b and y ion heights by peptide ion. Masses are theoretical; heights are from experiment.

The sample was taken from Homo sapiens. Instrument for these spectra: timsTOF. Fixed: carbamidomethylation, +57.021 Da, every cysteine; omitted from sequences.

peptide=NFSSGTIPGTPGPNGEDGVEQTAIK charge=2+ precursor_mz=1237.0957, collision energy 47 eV
[432.2816,999] "y4",
[594.2518,696] "b6",
[689.3828,460] "y6",
[707.3359,754] "b7",
[804.3887,607] "b8",
[960.4996,500] "y9",
[962.4578,685] "b10"

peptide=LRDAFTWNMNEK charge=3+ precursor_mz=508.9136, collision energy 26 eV
[390.1983,999] "y3",
[456.2565,862] "b4",
[521.2388,598] "y4",
[603.3250,940] "b5",
[635.2817,264] "y5",
[704.3726,774] "b6",
[821.3610,470] "y6",
[922.4088,529] "y7"

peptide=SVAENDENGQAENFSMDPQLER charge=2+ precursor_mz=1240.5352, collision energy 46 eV
[417.2456,567] "y3",
[616.2573,432] "b6",
[642.3569,579] "y5",
[975.4564,740] "y8",
[1044.4229,999] "b10",
[1236.5677,617] "y10",
[1244.5026,938] "b12",
[1621.7275,679] "y14"

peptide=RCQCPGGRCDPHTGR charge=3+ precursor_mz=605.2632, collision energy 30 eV
[333.1881,235] "y3",
[421.6823,237] "y7++",
[470.2470,214] "y4",
[486.7162,336] "b8++",
[605.2283,194] "b4",
[605.2807,999] "y11++",
[685.2960,237] "y12++",
[741.3008,382] "b12++",
[842.3574,287] "y7",
[972.4250,181] "b8",
[1112.5013,217] "y10",
[1344.5354,101] "b11"

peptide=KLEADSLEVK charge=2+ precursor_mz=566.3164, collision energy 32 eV
[246.1812,395] "y2",
[375.2238,384] "y3",
[488.3079,335] "y4",
[557.2930,258] "b5",
[575.3399,401] "y5",
[644.3250,395] "b6",
[690.3668,340] "y6",
[757.4091,565] "b7",
[761.4039,362] "y7",
[886.4517,599] "b8",
[890.4465,999] "y8",
[985.5201,362] "b9",
[1003.5306,302] "y9"

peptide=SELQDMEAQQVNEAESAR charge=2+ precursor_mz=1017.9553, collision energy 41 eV
[217.0819,307] "b2",
[330.1660,999] "b3",
[458.2245,599] "b4",
[462.2307,364] "y4",
[533.2678,343] "y5",
[573.2515,164] "b5",
[662.3104,338] "y6",
[704.2920,225] "b6",
[776.3533,451] "y7",
[833.3345,440] "b7",
[875.4218,225] "y8",
[904.3717,307] "b8",
[1003.4803,241] "y9",
[1032.4303,179] "b9",
[1131.5389,353] "y10",
[1202.5760,251] "y11",
[1259.5573,169] "b11",
[1331.6187,215] "y12",
[1373.6002,277] "b12",
[1462.6591,179] "y13",
[1502.6428,256] "b13",
[1577.6860,379] "y14"

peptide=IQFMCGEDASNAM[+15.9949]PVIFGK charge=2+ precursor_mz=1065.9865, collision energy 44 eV
[351.2027,301] "y3",
[464.2867,148] "y4",
[660.4079,999] "y6",
[680.2895,210] "b5",
[807.4433,261] "y7",
[1052.4176,238] "b9",
[1150.5925,403] "y11",
[1265.6195,272] "y12"

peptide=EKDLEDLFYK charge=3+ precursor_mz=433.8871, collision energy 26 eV
[310.1761,543] "y2",
[457.2445,364] "y3",
[486.2558,277] "b4",
[570.3286,337] "y4",
[615.2985,456] "b5",
[685.3555,999] "y5",
[730.3254,391] "b6",
[990.4778,185] "b8"